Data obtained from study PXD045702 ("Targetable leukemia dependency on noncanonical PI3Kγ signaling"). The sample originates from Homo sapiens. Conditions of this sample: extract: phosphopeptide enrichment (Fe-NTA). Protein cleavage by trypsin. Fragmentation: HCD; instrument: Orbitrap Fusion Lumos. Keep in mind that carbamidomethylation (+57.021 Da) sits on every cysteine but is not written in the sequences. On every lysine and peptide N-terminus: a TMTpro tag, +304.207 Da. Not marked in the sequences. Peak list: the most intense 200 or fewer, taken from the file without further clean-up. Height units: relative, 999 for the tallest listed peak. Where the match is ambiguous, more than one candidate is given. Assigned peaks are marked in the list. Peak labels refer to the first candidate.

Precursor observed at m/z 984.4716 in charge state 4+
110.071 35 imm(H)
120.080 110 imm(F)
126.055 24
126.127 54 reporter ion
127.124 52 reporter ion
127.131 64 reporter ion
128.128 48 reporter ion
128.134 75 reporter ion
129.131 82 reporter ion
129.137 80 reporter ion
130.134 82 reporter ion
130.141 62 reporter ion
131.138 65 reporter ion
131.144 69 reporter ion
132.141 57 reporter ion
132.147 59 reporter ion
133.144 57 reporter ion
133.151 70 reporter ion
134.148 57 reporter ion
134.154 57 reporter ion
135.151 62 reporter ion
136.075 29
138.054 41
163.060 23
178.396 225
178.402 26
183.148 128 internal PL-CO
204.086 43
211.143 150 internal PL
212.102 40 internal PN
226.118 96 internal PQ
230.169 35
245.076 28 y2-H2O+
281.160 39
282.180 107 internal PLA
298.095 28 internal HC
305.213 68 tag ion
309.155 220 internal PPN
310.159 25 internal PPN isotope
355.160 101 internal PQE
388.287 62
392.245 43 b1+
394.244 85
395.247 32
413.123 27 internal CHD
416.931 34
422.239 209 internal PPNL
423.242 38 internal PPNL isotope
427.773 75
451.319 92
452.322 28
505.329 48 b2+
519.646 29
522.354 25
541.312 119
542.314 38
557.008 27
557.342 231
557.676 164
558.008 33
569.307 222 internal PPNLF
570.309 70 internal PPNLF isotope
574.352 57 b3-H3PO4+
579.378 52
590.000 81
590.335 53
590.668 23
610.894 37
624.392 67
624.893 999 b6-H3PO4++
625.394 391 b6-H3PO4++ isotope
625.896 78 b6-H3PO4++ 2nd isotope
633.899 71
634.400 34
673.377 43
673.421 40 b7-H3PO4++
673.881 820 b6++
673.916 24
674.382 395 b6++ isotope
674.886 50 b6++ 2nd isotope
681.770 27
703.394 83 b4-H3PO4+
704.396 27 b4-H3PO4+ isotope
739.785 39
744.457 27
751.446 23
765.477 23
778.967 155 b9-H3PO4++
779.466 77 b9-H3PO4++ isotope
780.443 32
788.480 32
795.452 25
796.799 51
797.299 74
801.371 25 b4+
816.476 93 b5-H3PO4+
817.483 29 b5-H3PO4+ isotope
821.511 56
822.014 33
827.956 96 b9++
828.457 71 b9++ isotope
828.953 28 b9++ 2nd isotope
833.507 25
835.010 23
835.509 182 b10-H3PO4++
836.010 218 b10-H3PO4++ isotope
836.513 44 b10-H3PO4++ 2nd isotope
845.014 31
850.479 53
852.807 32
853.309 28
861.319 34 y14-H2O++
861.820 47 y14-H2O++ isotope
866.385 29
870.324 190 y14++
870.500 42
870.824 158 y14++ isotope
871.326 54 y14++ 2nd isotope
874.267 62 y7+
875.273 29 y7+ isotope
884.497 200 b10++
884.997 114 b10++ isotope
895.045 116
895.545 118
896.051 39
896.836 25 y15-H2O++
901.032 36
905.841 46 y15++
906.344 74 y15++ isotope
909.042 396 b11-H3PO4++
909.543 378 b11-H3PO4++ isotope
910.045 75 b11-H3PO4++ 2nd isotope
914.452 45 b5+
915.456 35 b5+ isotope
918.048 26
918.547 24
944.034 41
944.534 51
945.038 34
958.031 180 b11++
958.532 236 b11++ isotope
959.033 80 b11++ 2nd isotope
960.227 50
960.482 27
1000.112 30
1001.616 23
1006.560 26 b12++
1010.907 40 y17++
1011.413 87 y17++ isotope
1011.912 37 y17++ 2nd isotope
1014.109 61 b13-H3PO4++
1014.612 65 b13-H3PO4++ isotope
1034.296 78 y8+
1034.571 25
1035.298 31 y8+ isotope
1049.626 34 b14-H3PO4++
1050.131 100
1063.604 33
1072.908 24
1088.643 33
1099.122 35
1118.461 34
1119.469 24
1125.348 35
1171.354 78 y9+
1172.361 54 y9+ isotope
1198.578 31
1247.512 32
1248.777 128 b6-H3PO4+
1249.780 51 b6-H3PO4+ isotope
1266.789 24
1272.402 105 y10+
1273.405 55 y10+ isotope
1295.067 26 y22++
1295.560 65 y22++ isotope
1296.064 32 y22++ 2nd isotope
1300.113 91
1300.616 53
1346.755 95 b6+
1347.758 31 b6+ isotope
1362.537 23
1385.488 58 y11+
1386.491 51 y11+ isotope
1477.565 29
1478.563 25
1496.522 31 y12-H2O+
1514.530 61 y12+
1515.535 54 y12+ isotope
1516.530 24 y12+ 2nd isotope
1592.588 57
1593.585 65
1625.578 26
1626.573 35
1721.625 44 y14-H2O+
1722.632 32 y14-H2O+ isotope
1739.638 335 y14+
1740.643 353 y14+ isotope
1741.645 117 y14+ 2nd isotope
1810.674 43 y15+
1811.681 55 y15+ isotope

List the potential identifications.
SIS[Phospho]EIKPPNLFPLAPQEITHCHDEDDDE (prob. 0.99)